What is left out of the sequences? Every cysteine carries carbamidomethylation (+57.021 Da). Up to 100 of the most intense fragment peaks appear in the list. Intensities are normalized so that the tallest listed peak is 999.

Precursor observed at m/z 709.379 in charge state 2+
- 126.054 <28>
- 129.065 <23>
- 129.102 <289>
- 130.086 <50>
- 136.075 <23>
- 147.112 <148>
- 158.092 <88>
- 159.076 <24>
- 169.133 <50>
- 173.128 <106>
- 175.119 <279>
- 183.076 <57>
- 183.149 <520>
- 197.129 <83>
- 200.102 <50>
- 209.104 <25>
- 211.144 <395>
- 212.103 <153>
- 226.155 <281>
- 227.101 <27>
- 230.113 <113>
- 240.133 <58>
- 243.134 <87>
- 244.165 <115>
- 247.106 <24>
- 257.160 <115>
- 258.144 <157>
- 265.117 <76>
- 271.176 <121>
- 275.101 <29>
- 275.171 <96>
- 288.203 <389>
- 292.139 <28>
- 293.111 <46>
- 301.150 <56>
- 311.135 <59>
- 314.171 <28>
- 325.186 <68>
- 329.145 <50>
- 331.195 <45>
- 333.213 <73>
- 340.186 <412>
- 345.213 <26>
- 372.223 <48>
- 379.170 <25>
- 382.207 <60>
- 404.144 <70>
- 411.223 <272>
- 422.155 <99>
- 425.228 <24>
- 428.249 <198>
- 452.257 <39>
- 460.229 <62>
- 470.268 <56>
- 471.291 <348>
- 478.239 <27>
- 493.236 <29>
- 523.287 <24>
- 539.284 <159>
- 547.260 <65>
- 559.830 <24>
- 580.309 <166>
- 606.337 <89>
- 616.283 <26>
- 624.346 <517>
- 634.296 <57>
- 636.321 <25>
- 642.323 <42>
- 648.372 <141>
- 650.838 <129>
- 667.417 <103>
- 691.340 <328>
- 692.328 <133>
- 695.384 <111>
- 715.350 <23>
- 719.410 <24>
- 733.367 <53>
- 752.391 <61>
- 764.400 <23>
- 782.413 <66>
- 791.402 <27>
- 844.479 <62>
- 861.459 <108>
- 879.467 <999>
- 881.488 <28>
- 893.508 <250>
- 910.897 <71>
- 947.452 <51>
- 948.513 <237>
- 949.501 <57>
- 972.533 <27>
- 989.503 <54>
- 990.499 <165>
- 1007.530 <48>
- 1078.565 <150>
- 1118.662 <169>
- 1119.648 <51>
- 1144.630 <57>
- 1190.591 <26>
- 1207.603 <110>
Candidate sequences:
* PLEAQPSAPGHSVK 90%
Modified residues: none
Formula: C62H100N18O20
Share of listed intensity explained: 46%
Bonds covered: 10 of 13
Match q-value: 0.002
Protein match: Myocardin-related transcription factor B (MRTFB, Q9ULH7)
Position in protein: 602-615
Organism: Homo sapiens
Measured neutral mass: 1416.743 Da
Ions assigned:
y1-H2O 129.102
y1-NH3 130.086
y1 147.112
int. SA 159.076
a2 183.149
int. AQ 200.102
b2 211.144
int. LE 243.134
int. PGH 292.139
int. EAQ-H2O 311.135
int. LEA 314.171
int. EAQ 329.145
y3 333.213
b3 340.186
int. PGHS 379.170
b4 411.223
y4-H2O 452.257
y4 470.268
int. PGHSV 478.239
b5 539.284
int. PSAPGH 547.260
y6-H2O 606.337
y6 624.346
b13++ 636.321
y7 695.384
y8-H2O 764.400
y8 782.413
y9-H2O 861.459
y9 879.467
y10-NH3 990.499
y10 1007.530
y11 1078.565
y12 1207.603

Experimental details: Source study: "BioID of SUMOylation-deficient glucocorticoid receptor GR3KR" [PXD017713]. The sample was obtained from Homo sapiens. Experimental condition: strain: Flp-In 293 T-REx; material: cells; genotype: BirA*-GR3KR SUMOylation-deficient glucocorticoid receptor (K277,293,703R), tetracycline-inducible; treatment: vehicle (ethanol); time: 6 h; extract: Strep-Tactin biotin pull-down. The proteins were cleaved with trypsin. Run on LTQ Orbitrap Elite, fragmented with HCD.